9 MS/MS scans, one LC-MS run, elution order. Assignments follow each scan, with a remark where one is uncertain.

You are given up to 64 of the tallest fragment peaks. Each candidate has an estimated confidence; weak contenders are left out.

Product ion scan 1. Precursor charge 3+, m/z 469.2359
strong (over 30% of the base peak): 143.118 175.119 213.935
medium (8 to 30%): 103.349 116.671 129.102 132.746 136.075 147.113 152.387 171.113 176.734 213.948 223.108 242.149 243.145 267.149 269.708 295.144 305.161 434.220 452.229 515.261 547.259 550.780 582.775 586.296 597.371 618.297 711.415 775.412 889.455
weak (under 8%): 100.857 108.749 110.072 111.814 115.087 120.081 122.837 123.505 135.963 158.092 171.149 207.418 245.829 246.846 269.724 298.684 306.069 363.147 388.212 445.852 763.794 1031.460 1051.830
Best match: AVAAGM[+15.9949]NPM[+15.9949]DLKR
Certainty: 0.70
Labelled peaks:
| m/z | ion |
|---|---|
| 143.118 | a2 |
| 158.092 | y1-NH3 |
| 171.113 | b2 |
| 175.119 | y1 |
| 242.149 | b3 |
| 388.212 | y6^2 |
| 515.261 | y9-CH4SO^2 |
| 547.259 | y9^2 |
| 550.780 | y10-CH4SO^2 |
| 582.775 | y10^2 |
| 586.296 | y11-CH4SO^2 |
| 618.297 | y11^2 |
| 711.415 | y6-CH4SO |
| 775.412 | y6 |
| 889.455 | y7 |

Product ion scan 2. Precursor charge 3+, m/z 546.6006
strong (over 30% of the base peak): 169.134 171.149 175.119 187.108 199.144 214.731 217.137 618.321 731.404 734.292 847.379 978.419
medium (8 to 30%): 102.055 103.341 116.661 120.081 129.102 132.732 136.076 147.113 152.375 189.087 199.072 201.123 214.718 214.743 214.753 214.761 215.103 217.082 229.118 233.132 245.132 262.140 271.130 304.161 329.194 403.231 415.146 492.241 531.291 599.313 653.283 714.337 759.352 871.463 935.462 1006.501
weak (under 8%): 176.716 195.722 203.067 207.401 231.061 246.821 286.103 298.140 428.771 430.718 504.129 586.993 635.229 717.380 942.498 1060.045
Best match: VVESSEAGM[+15.9949]LSQVER isolated at M+1
Certainty: 0.99
Calculated mass: 1635.7774 Da | Cleavages seen: 10 of 14
Labelled peaks:
| m/z | ion |
|---|---|
| 102.055 | imm. E |
| 171.149 | a2 |
| 175.119 | y1 |
| 199.144 | b2 |
| 304.161 | y2 |
| 403.231 | y3 |
| 430.718 | y7-H2O^2 |
| 531.291 | y4 |
| 618.321 | y5 |
| 731.404 | y6 |
| 759.352 | b8 |
| 871.463 | y8-CH4SO |
| 935.462 | y8 |
| 942.498 | y9-CH4SO |
| 1006.501 | y9 |

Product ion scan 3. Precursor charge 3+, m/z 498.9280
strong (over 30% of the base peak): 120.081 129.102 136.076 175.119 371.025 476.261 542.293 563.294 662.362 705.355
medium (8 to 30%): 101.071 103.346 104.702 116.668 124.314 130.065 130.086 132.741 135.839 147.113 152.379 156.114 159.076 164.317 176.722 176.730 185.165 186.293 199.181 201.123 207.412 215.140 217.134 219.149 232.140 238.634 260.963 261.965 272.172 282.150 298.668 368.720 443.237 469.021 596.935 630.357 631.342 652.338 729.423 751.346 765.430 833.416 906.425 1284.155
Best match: KNVE[+14.0157]GYQVSPFGR
Certainty: 0.85
Calculated mass: 1493.7627 Da | Cleavages seen: 7 of 12
Labelled peaks:
| m/z | ion |
|---|---|
| 101.071 | imm. Q |
| 120.081 | imm. F |
| 136.076 | imm. Y |
| 175.119 | y1 |
| 232.140 | y2 |
| 238.634 | y4^2 |
| 282.150 | y5^2 |
| 476.261 | y4 |
| 542.293 | b5 |
| 563.294 | y5 |
| 662.362 | y6 |
| 705.355 | b6 |
| 833.416 | b7 |

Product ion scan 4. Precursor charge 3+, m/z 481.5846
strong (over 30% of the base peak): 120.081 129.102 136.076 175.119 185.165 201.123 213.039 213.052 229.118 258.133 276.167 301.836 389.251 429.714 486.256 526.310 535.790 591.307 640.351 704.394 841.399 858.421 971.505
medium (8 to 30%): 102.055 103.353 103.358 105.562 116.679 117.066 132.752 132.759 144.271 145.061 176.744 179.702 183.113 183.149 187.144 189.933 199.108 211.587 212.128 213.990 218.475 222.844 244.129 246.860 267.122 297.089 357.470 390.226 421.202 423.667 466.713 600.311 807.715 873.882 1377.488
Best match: SGVEVIW[+31.9898]NHITR
Certainty: 0.90
Calculated mass: 1441.7314 Da | Cleavages seen: 10 of 11
Labelled peaks:
| m/z | ion |
|---|---|
| 102.055 | imm. E |
| 117.066 | a2 |
| 145.061 | b2 |
| 175.119 | y1 |
| 201.123 | VE-CO internal |
| 229.118 | VE internal |
| 244.129 | b3 |
| 276.167 | y2 |
| 389.251 | y3 |
| 421.202 | y6-NH3^2 |
| 429.714 | y6^2 |
| 486.256 | y7^2 |
| 526.310 | y4 |
| 535.790 | y8^2 |
| 591.307 | y9-H2O^2 |
| 600.311 | y9^2 |
| 640.351 | y5 |
| 841.399 | y6-NH3 |
| 858.421 | y6 |
| 971.505 | y7 |

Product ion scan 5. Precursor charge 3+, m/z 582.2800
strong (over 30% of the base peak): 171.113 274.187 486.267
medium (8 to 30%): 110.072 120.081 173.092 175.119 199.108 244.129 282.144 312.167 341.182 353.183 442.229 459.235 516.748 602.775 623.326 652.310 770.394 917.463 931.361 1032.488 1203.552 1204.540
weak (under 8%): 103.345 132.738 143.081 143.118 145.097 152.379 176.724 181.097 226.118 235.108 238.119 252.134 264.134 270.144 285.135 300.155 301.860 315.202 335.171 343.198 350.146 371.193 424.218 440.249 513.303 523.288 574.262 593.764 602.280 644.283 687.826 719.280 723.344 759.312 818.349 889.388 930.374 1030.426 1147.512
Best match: EGLAAAEKHSEGNFER
Certainty: 0.90
Calculated mass: 1743.8176 Da | Cleavages seen: 5 of 15
Labelled peaks:
| m/z | ion |
|---|---|
| 110.072 | imm. H |
| 120.081 | imm. F |
| 175.119 | y1 |
| 226.118 | y3^2 |
| 282.144 | b3-H2O |
| 300.155 | b3 |
| 343.198 | a4 |
| 353.183 | b4-H2O |
| 371.193 | b4 |
| 424.218 | b5-H2O |
| 442.229 | b5 |
| 652.310 | y11^2 |
| 687.826 | y12^2 |
| 723.344 | y13^2 |

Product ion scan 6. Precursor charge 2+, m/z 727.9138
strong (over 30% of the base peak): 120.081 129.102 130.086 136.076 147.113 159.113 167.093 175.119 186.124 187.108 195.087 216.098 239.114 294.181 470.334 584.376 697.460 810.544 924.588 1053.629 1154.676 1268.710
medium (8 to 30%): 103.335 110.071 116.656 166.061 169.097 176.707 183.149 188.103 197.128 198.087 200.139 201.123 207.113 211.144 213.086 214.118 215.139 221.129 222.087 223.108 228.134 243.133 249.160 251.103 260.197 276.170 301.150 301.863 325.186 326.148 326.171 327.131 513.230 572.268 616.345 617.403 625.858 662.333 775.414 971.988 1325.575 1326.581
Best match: not identified

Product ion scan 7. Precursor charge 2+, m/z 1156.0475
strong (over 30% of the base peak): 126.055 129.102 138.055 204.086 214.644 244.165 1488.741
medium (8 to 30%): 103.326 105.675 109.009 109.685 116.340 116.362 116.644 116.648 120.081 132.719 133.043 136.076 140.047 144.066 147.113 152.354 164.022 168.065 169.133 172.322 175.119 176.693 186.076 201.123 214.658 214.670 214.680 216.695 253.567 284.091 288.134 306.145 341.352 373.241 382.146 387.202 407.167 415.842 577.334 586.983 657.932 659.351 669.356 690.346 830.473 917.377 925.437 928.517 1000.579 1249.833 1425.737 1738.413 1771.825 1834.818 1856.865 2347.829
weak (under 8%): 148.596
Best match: GFTVAGC[+57.0215]EPDEM[+15.9949]GIGPVFSVPK isolated at M+1
Certainty: 0.85
Not ruled out: GFTVAGC[+57.0215]EP[+15.9949]DEMGIGPVFSVPK isolated at M+1 (confidence 0.05)
The site of the modification is ambiguous.
Calculated mass: 2309.0708 Da | Cleavages seen: 8 of 21
Labelled peaks for the leading candidate:
| m/z | ion |
|---|---|
| 120.081 | imm. F |
| 129.102 | y1-H2O |
| 133.043 | imm. C(cam) |
| 147.113 | y1 |
| 244.165 | y2 |
| 288.134 | b3-H2O |
| 306.145 | b3 |
| 387.202 | b4-H2O |
| 577.334 | y5 |
| 830.473 | y8 |
| 1000.579 | y10 |
| 1488.741 | y14 |
| 1834.818 | y17 |

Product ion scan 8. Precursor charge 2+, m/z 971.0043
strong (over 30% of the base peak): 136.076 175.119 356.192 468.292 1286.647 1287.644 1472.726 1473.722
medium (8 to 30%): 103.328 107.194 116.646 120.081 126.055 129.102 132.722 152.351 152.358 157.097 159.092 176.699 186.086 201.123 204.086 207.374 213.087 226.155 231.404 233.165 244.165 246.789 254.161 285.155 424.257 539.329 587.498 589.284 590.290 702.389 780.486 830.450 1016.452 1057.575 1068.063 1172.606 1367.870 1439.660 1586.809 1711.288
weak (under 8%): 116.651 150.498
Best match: GLNALWNN[+0.9840]GGIQYAPPVR
Certainty: 0.99
Calculated mass: 1939.9904 Da | Cleavages seen: 11 of 17
Labelled peaks:
| m/z | ion |
|---|---|
| 136.076 | imm. Y |
| 159.092 | imm. W |
| 175.119 | y1 |
| 186.086 | NA internal |
| 285.155 | b3 |
| 356.192 | b4 |
| 468.292 | y4 |
| 539.329 | y5 |
| 702.389 | y6 |
| 830.450 | y7 |
| 1057.575 | y10 |
| 1172.606 | y11 |
| 1286.647 | y12 |
| 1287.644 | y12 iso1 |
| 1472.726 | y13 |
| 1473.722 | b14 |

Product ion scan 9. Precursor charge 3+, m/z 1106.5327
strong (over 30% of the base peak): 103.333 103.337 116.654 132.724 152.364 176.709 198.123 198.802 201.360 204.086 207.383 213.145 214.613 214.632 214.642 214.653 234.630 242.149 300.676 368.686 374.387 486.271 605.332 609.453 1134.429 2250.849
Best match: not identified

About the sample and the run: Digest: trypsin. These spectra were measured on Q Exactive HF.